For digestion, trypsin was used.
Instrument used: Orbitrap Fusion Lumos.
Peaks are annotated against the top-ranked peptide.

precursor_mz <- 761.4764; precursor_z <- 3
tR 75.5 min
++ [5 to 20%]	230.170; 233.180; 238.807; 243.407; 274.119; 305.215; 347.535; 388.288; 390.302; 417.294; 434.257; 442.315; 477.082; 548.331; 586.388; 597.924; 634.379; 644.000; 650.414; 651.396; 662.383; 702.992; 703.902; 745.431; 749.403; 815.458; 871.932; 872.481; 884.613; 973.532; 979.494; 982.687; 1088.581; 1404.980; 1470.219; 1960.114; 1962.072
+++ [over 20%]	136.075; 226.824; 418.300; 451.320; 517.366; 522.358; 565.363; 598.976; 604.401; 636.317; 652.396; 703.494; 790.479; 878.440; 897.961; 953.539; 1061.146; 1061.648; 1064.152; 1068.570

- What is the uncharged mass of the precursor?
  Multiplying (m/z − 1.00728) by 3 gives a neutral mass of 2281.407 Da.

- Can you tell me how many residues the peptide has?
  Length: 12 residues.

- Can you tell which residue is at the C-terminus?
  Lysine (K)

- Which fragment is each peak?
  * 451.320 = y1 +K(tmtpro)
* 442.315 = y2²⁺ +K(tmtpro)
* 982.687 = y3 +V
* 597.924 = y5²⁺ +IV
* 1404.980 = y7 +PL
* 702.992 = y7²⁺
* 434.257 = b1 +(tmtpro)-E
* 636.317 = b3 +SD
* 749.403 = b4 +I
* 878.440 = b5 +E
* 1088.581 = b7 +PL
* 305.215 = cleaved tag
* 703.494 = y7²⁺ iso1

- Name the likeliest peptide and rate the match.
  (tmtpro)-ESDIEPLIVVK(tmtpro)K(tmtpro) (0.99)

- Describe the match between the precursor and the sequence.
  With a calculated m/z of 761.4766, the error comes to -0.2 ppm.